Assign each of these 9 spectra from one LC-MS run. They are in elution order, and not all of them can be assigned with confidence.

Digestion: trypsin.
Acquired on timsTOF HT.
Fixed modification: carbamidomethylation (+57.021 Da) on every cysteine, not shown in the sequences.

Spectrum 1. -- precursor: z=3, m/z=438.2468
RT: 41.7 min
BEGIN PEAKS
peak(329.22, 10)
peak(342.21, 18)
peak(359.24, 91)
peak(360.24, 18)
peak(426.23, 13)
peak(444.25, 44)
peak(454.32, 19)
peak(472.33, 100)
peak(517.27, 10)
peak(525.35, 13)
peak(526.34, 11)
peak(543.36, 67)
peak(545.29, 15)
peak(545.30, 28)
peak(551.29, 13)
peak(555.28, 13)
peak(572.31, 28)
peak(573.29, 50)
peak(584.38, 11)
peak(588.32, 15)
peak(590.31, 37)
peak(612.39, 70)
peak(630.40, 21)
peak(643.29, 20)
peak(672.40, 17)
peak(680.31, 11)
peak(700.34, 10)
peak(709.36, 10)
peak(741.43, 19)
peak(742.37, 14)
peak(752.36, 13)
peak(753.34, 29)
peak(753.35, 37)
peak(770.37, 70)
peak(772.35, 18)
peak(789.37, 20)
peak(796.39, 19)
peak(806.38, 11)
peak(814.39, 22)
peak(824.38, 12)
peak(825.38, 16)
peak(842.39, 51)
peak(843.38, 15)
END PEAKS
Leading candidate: KLSDEQS(-h2o)ALIAR, low or KLSDE(-h2o)QSALIAR, very low or KLSD(-h2o)EQSALIAR, very low
Localization is not certain.
What each peak is, assuming the first:
BEGIN PEAKS
peak(329.22, 10) [?]
peak(342.21, 18) [y3-17]
peak(359.24, 91) [y3]
peak(360.24, 18) [?]
peak(426.23, 13) [b4-18]
peak(444.25, 44) [b4]
peak(454.32, 19) [y4-18]
peak(472.33, 100) [y4]
peak(517.27, 10) [?]
peak(525.35, 13) [?]
peak(526.34, 11) [?]
peak(543.36, 67) [y5]
peak(545.29, 15) [?]
peak(545.30, 28) [a5]
peak(551.29, 13) [?]
peak(555.28, 13) [b5-18]
peak(572.31, 28) [?]
peak(573.29, 50) [b5]
peak(584.38, 11) [?]
peak(588.32, 15) [?]
peak(590.31, 37) [?]
peak(612.39, 70) [y6]
peak(630.40, 21) [?]
peak(643.29, 20) [?]
peak(672.40, 17) [?]
peak(680.31, 11) [?]
peak(700.34, 10) [?]
peak(709.36, 10) [?]
peak(741.43, 19) [?]
peak(742.37, 14) [?]
peak(752.36, 13) [b7-18]
peak(753.34, 29) [b7-17]
peak(753.35, 37) [?]
peak(770.37, 70) [b7]
peak(772.35, 18) [?]
peak(789.37, 20) [?]
peak(796.39, 19) [?]
peak(806.38, 11) [?]
peak(814.39, 22) [?]
peak(824.38, 12) [b8-17]
peak(825.38, 16) [?]
peak(842.39, 51) [?]
peak(843.38, 15) [?]
END PEAKS

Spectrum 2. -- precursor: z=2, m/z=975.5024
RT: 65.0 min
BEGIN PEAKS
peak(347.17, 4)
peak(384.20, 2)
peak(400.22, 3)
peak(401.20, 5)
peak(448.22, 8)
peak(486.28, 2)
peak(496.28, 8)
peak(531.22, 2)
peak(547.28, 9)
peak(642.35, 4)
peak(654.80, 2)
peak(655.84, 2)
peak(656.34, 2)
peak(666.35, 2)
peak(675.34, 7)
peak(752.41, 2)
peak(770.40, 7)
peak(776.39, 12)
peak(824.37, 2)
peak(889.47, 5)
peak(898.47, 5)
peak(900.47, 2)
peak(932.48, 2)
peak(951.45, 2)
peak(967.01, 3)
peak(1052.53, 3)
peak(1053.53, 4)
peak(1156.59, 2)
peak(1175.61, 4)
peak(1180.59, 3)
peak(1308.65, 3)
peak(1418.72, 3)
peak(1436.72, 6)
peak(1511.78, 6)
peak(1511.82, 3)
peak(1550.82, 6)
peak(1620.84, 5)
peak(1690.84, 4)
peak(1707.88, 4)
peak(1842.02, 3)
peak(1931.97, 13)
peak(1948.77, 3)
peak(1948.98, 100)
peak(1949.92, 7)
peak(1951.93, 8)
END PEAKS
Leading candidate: no peptide assigned

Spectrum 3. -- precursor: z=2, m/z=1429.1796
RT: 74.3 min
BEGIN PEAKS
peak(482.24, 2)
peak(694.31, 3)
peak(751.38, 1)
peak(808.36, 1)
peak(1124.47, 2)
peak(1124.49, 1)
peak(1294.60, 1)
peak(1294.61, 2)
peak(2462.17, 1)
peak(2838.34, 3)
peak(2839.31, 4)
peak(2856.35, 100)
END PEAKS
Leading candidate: FTFAQGVDANN(deam)NAVIAVNTTNPDGSYR, very low or FTFAQGVDANNN(deam)AVIAVNTTNPDGSYR, very low or FTFAQGVDAN(deam)NNAVIAVNTTNPDGSYR, very low
Localization is not certain.
What each peak is, assuming the first:
BEGIN PEAKS
peak(482.24, 2) [y4]
peak(694.31, 3) [y6]
peak(751.38, 1) [b7]
peak(808.36, 1) [y7]
peak(1124.47, 2) [?]
peak(1124.49, 1) [y10]
peak(1294.60, 1) [y12]
peak(1294.61, 2) [?]
peak(2462.17, 1) [y24]
peak(2838.34, 3) [?]
peak(2839.31, 4) [?]
peak(2856.35, 100) [?]
END PEAKS

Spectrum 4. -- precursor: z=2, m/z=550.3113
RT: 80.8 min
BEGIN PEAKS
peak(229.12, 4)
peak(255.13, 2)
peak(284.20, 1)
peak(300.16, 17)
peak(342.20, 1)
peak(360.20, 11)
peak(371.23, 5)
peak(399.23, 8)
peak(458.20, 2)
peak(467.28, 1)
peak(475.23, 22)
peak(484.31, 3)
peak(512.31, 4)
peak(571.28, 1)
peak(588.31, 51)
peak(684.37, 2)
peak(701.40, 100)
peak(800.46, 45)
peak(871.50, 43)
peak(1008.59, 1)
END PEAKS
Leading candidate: N(deam)LAVLLDANR, high
What each peak is:
BEGIN PEAKS
peak(229.12, 4) [b2]
peak(255.13, 2) [?]
peak(284.20, 1) [internal LAV]
peak(300.16, 17) [b3]
peak(342.20, 1) [internal LLD]
peak(360.20, 11) [y3]
peak(371.23, 5) [a4]
peak(399.23, 8) [b4]
peak(458.20, 2) [y4-17]
peak(467.28, 1) [?]
peak(475.23, 22) [y4]
peak(484.31, 3) [a5]
peak(512.31, 4) [b5]
peak(571.28, 1) [y5-17]
peak(588.31, 51) [y5]
peak(684.37, 2) [y6-17]
peak(701.40, 100) [y6]
peak(800.46, 45) [y7]
peak(871.50, 43) [y8]
peak(1008.59, 1) [?]
END PEAKS

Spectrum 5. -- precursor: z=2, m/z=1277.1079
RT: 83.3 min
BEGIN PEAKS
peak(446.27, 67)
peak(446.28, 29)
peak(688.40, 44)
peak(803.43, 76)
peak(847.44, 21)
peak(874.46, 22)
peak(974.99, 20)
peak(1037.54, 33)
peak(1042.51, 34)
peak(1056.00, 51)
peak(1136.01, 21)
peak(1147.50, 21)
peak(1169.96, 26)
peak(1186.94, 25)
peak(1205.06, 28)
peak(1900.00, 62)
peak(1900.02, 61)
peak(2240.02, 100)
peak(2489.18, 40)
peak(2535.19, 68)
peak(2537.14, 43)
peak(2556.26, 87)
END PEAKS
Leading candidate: GILCGGPTDAVDM(ox)NVYAN(deam)EIWLK, low
What each peak is:
BEGIN PEAKS
peak(446.27, 67) [?]
peak(446.28, 29) [y3]
peak(688.40, 44) [y5]
peak(803.43, 76) [y6]
peak(847.44, 21) [?]
peak(874.46, 22) [y7]
peak(974.99, 20) [?]
peak(1037.54, 33) [y8]
peak(1042.51, 34) [?]
peak(1056.00, 51) [?]
peak(1136.01, 21) [?]
peak(1147.50, 21) [?]
peak(1169.96, 26) [?]
peak(1186.94, 25) [?]
peak(1205.06, 28) [?]
peak(1900.00, 62) [?]
peak(1900.02, 61) [?]
peak(2240.02, 100) [?]
peak(2489.18, 40) [?]
peak(2535.19, 68) [?]
peak(2537.14, 43) [?]
peak(2556.26, 87) [?]
END PEAKS

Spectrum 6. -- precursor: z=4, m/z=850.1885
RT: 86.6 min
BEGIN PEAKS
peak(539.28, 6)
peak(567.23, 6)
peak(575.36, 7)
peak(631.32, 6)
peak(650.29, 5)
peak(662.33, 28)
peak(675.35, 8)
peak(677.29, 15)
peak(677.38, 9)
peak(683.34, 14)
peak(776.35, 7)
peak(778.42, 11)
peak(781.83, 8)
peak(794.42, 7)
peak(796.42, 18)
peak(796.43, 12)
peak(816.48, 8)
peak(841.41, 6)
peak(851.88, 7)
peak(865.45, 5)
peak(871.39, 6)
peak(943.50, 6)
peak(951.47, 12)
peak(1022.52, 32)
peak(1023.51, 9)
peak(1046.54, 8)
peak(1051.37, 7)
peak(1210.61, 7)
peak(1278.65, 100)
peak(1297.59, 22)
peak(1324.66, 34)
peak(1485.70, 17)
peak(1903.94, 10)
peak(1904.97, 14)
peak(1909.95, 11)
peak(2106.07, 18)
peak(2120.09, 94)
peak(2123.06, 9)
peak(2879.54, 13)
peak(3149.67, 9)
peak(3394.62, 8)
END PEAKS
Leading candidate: M(ox)IT(-h2o)PELIPSPFAAQGDKDPIPQTSSTGFANLR, very low or M(ox)ITPE(-h2o)LIPSPFAAQGDKDPIPQTSSTGFANLR, very low
Localization is not certain.
What each peak is, assuming the first:
BEGIN PEAKS
peak(539.28, 6) [?]
peak(567.23, 6) [?]
peak(575.36, 7) [?]
peak(631.32, 6) [y12-17^2]
peak(650.29, 5) [?]
peak(662.33, 28) [?]
peak(675.35, 8) [?]
peak(677.29, 15) [?]
peak(677.38, 9) [y6]
peak(683.34, 14) [b6]
peak(776.35, 7) [?]
peak(778.42, 11) [y7]
peak(781.83, 8) [?]
peak(794.42, 7) [?]
peak(796.42, 18) [b7]
peak(796.43, 12) [?]
peak(816.48, 8) [?]
peak(841.41, 6) [?]
peak(851.88, 7) [?]
peak(865.45, 5) [y8]
peak(871.39, 6) [?]
peak(943.50, 6) [y27^3]
peak(951.47, 12) [?]
peak(1022.52, 32) [?]
peak(1023.51, 9) [?]
peak(1046.54, 8) [y30^3]
peak(1051.37, 7) [?]
peak(1210.61, 7) [?]
peak(1278.65, 100) [y12]
peak(1297.59, 22) [?]
peak(1324.66, 34) [?]
peak(1485.70, 17) [?]
peak(1903.94, 10) [y18]
peak(1904.97, 14) [?]
peak(1909.95, 11) [b18]
peak(2106.07, 18) [?]
peak(2120.09, 94) [b20]
peak(2123.06, 9) [?]
peak(2879.54, 13) [?]
peak(3149.67, 9) [?]
peak(3394.62, 8) [?]
END PEAKS

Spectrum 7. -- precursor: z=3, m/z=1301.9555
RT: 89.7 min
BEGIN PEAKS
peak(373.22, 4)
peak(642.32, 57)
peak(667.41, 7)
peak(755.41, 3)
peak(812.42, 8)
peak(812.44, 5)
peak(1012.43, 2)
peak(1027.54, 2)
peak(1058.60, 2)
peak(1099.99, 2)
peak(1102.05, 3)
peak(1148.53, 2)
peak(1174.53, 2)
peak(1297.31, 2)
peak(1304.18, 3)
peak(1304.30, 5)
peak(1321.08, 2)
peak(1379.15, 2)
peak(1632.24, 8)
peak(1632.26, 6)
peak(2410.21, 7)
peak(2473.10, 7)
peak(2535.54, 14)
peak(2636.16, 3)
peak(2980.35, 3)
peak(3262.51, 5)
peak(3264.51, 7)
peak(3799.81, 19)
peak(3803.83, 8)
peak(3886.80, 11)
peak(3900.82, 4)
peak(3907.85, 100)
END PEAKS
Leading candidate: KIDEN(-nh3)GYMTIEGCPISSYGVFQYSAGQLGLPGDPTR, very low
What each peak is:
BEGIN PEAKS
peak(373.22, 4) [y3]
peak(642.32, 57) [y6]
peak(667.41, 7) [?]
peak(755.41, 3) [y7]
peak(812.42, 8) [y8]
peak(812.44, 5) [?]
peak(1012.43, 2) [b18-18^2]
peak(1027.54, 2) [?]
peak(1058.60, 2) [?]
peak(1099.99, 2) [?]
peak(1102.05, 3) [?]
peak(1148.53, 2) [b10]
peak(1174.53, 2) [?]
peak(1297.31, 2) [?]
peak(1304.18, 3) [?]
peak(1304.30, 5) [?]
peak(1321.08, 2) [?]
peak(1379.15, 2) [?]
peak(1632.24, 8) [?]
peak(1632.26, 6) [?]
peak(2410.21, 7) [y23]
peak(2473.10, 7) [b22]
peak(2535.54, 14) [?]
peak(2636.16, 3) [b23]
peak(2980.35, 3) [?]
peak(3262.51, 5) [b30]
peak(3264.51, 7) [y30]
peak(3799.81, 19) [?]
peak(3803.83, 8) [?]
peak(3886.80, 11) [?]
peak(3900.82, 4) [?]
peak(3907.85, 100) [?]
END PEAKS

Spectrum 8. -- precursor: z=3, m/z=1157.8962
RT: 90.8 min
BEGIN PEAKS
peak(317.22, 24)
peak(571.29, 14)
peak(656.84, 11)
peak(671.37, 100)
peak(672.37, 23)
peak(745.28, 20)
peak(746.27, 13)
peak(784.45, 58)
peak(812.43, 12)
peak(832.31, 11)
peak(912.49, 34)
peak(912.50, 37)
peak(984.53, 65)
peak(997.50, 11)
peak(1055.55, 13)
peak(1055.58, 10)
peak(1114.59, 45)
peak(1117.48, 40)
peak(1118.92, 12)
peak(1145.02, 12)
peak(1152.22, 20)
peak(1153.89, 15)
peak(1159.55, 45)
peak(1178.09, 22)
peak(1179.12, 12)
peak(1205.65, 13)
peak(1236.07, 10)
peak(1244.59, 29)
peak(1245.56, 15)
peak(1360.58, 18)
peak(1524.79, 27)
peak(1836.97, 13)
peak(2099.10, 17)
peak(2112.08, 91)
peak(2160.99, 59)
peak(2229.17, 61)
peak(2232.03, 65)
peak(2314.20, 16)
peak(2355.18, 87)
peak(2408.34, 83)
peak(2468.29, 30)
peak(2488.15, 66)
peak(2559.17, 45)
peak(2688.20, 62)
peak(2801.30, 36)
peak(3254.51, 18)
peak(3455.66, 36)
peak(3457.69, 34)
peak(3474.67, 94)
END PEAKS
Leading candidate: no confident match

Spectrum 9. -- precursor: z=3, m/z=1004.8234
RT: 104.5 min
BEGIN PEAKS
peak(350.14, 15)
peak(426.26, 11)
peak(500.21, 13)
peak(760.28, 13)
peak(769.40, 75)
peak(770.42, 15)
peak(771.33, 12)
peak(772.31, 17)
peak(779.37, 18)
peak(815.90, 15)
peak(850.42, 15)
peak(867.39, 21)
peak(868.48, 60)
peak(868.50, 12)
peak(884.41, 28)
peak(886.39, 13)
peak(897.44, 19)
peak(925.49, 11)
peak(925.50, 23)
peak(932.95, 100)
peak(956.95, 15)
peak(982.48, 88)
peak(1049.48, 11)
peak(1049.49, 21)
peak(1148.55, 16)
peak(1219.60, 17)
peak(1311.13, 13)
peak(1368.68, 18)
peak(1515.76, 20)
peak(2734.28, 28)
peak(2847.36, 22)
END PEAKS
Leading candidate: GLALAEDVVGSAGDLFDYAVNGVQN(deam)AADLF, low or GLALAEDVVGSAGDLFDYAVN(deam)GVQNAADLF, very low or GLALAEDVVGSAGDLFDYAVNGVQ(deam)NAADLF, very low
Localization is not certain.
What each peak is, assuming the first:
BEGIN PEAKS
peak(350.14, 15) [?]
peak(426.26, 11) [b5]
peak(500.21, 13) [?]
peak(760.28, 13) [?]
peak(769.40, 75) [b8]
peak(770.42, 15) [?]
peak(771.33, 12) [?]
peak(772.31, 17) [?]
peak(779.37, 18) [y7]
peak(815.90, 15) [?]
peak(850.42, 15) [?]
peak(867.39, 21) [?]
peak(868.48, 60) [b9]
peak(868.50, 12) [?]
peak(884.41, 28) [?]
peak(886.39, 13) [?]
peak(897.44, 19) [?]
peak(925.49, 11) [?]
peak(925.50, 23) [b10]
peak(932.95, 100) [?]
peak(956.95, 15) [?]
peak(982.48, 88) [?]
peak(1049.48, 11) [?]
peak(1049.49, 21) [y10]
peak(1148.55, 16) [y11]
peak(1219.60, 17) [y12]
peak(1311.13, 13) [?]
peak(1368.68, 18) [b15]
peak(1515.76, 20) [b16]
peak(2734.28, 28) [b28]
peak(2847.36, 22) [b29]
END PEAKS